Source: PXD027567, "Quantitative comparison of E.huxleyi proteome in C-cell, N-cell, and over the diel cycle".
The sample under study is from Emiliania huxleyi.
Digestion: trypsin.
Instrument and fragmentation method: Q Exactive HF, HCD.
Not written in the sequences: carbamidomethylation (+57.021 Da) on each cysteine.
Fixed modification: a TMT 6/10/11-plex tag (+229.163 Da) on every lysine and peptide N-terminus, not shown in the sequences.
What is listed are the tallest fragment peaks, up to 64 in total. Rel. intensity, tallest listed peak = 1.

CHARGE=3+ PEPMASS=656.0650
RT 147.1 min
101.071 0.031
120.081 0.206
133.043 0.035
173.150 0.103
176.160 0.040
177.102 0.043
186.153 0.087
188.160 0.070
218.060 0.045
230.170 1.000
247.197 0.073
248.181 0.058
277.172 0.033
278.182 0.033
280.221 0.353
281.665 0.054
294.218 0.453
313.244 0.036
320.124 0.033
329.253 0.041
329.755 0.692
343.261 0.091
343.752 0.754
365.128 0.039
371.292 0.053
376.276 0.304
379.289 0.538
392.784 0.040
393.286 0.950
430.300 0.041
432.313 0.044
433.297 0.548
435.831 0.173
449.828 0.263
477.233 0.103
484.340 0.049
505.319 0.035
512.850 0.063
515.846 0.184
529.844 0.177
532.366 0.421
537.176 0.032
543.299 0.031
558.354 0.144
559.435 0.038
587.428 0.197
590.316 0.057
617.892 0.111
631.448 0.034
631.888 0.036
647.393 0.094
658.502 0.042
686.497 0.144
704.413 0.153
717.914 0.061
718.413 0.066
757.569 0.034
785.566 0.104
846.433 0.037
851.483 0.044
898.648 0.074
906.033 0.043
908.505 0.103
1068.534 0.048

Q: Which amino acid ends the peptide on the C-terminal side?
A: K = lysine.

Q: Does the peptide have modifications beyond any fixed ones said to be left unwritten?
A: No, nothing to report.

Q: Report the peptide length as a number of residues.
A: 12 residues long.

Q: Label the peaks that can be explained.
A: y1 (376.276); y2 (433.297); y3 (532.366); y4 (647.393); y5 (704.413); y6 (851.483); y7 (908.505); y8 (1068.534); b1 (587.428); b1^2 (294.218); b2 (686.497); b2^2 (343.752); b3 (785.566); b3^2 (393.286); b4 (898.648); b4^2 (449.828); b5^2 (529.844); b6^2 (558.354); b7^2 (631.888); b9^2 (717.914); a1 (559.435); a2 (658.502); a3 (757.569); int(CG) (218.060); int(FGD) (320.124); int(CGF) (365.128); imm(F) (120.081); imm(C(cam)) (133.043); tag ion (230.170); b9^2 13C (718.413)

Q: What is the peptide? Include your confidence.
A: KVVICGFGDVGK (confidence 0.99)

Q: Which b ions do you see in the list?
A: b1, b2, b3, b4, b5, b6, b7 and b9.